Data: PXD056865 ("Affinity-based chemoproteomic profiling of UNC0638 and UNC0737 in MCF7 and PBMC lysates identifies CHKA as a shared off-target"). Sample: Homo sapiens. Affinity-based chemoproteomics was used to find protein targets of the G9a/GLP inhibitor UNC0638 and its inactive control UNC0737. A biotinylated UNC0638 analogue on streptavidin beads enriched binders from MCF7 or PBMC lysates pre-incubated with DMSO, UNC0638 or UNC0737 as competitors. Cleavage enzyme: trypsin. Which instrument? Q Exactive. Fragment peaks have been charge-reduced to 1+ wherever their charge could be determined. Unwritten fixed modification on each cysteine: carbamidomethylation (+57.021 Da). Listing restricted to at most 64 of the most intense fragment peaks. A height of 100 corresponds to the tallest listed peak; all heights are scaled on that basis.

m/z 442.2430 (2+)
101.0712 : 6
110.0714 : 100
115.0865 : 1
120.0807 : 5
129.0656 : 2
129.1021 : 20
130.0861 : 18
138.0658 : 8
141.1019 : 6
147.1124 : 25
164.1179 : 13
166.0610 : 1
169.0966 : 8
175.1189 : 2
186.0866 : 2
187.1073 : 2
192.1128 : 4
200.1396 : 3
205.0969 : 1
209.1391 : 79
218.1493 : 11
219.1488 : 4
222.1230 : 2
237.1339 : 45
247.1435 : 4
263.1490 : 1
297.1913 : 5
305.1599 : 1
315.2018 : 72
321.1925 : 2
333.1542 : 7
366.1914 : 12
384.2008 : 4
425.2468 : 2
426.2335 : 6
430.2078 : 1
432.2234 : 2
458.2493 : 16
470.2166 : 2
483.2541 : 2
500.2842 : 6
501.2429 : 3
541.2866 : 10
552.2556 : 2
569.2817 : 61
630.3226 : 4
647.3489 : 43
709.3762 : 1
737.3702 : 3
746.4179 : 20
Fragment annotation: [(147.11, "y1 +K"), (218.15, "y2 +A"), (315.20, "y3 +P"), (500.28, "y5 +GQ"), (647.35, "y6 +F"), (746.42, "y7 +V"), (237.13, "b2 +HV"), (384.20, "b3 +F"), (569.28, "b5 +GQ"), (737.37, "b7 +PA"), (129.10, "y1-H2O"), (130.09, "y1-NH3"), (200.14, "y2-H2O"), (297.19, "y3-H2O"), (425.25, "y4-H2O"), (426.23, "y4-NH3"), (483.25, "y5-NH3"), (630.32, "y6-NH3"), (366.19, "b3-H2O"), (552.26, "b5-NH3"), (209.14, "a2"), (541.29, "a5"), (709.38, "a7"), (141.10, "internal-PA-CO"), (169.10, "internal-PA"), (186.09, "internal-GQ"), (205.10, "internal-FG"), (219.15, "internal-VF-CO"), (247.14, "internal-VF"), (333.15, "internal-FGQ"), (430.21, "internal-FGQP"), (432.22, "internal-VFGQ"), (101.07, "imm. Q"), (110.07, "imm. H"), (120.08, "imm. F")]
First choice: HVFGQPAK
Confidence: 0.99
Not ruled out: none in contention
PTMs: none
Chemical formula: C41H62N12O10
Calculated mass: 882.4712 Da
Error: +0.3 ppm
Intensity explained: 91%
Bond coverage: 6 of 7
From protein: Coronin-1A (CORO1A, P31146)
Location: 13-20
Organism: Homo sapiens
Observed mass: 882.471 Da
Residues the ladder does not order: G4-Q5